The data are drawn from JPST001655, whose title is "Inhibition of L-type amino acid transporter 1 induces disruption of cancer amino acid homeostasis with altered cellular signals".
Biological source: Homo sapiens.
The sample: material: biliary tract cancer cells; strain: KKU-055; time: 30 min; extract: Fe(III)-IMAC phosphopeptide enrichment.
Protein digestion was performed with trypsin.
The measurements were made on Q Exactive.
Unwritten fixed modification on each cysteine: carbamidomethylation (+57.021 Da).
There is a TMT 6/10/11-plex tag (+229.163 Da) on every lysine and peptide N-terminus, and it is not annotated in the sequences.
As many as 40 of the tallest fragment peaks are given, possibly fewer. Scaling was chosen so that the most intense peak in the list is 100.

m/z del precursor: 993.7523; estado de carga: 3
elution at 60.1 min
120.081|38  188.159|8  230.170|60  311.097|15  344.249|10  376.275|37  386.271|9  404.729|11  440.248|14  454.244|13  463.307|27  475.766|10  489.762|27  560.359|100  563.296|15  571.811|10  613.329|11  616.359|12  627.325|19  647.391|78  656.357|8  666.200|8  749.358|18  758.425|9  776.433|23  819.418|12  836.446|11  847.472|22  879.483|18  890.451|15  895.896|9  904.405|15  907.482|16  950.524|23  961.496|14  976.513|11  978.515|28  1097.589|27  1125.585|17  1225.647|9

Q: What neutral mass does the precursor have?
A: (m/z − 1.00728) × 3 = 2978.235 Da.

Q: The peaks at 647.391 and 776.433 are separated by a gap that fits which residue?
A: The spacing of 129.042 matches glutamate (E), whose residue mass is 129.043.

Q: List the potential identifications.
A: RTEGYAAFQEDS[Phospho]S[Phospho]GDEAESPSK
P(correct): 90%

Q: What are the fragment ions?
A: 560.359 = y3+, 647.391 = y4+, 230.170 = whole tag, 120.081 = immonium F, 376.275 = y1+, 978.515 = b7+, 489.762 = b7++, 1097.589 = a8+, 463.307 = y2+, 776.433 = y5+, 950.524 = a7+, 847.472 = y6+, 627.325 = b9++, 749.358 = b11++, 879.483 = a6+, 1125.585 = b8+, 907.482 = b6+, 563.296 = b8++, 890.451 = b6-NH3+, 961.496 = b7-NH3+, 454.244 = b6++, 616.359 = b3+, 819.418 = b5-NH3+, 836.446 = b5+, 976.513 = y7+, 386.271 = b1+, 758.425 = y5-H2O+, 656.357 = b4-NH3+

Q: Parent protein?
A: RalA-binding protein 1 (RALBP1, Q15311), residues 81 to 102.

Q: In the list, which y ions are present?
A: y1, y2, y3, y4, y5, y6 and y7.